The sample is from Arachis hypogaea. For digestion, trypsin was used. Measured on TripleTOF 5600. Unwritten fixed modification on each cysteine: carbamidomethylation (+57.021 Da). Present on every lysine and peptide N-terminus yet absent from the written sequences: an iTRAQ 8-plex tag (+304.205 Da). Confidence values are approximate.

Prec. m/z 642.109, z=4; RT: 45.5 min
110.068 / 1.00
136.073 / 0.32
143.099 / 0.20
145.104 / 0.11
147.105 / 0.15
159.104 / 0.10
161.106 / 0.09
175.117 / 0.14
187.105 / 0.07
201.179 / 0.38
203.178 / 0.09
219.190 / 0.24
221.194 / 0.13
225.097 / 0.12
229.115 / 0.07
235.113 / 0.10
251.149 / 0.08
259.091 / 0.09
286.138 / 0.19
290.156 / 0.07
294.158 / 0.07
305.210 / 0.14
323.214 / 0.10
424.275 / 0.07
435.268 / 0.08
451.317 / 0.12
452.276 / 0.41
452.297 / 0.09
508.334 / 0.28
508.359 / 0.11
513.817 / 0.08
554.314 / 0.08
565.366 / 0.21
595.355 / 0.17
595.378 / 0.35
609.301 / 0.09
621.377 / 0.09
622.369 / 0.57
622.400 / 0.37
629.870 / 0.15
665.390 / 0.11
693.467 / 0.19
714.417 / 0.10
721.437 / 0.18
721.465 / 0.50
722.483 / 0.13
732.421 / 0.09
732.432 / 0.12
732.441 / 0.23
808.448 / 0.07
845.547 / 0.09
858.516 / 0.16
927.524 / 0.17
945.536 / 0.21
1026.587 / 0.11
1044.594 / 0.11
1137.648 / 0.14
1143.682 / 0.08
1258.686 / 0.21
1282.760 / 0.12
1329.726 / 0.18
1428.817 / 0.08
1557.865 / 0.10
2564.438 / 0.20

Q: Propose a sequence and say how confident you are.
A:
1. FLGVHSVVDAVEYLHSGK (0.99)

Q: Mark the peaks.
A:
* 136.073 = immonium Y
* 286.138 = int. VDA
* 294.158 = int. GVH
* 451.317 = y1
* 452.276 = b1
* 508.334 = y2
* 565.366 = b2
* 595.378 = y3
* 629.870 = b9²⁺
* 665.390 = b10²⁺
* 714.417 = y4-H2O
* 721.465 = b4
* 732.432 = y4
* 858.516 = b5
* 927.524 = b6-H2O
* 945.536 = b6
* 1026.587 = b7-H2O
* 1044.594 = b7
* 1143.682 = b8
* 1258.686 = b9
* 1329.726 = b10
* 1428.817 = b11
* 1557.865 = b12

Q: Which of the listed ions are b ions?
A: b1, b2, b4, b5, b6, b7, b8, b9, b10, b11 and b12.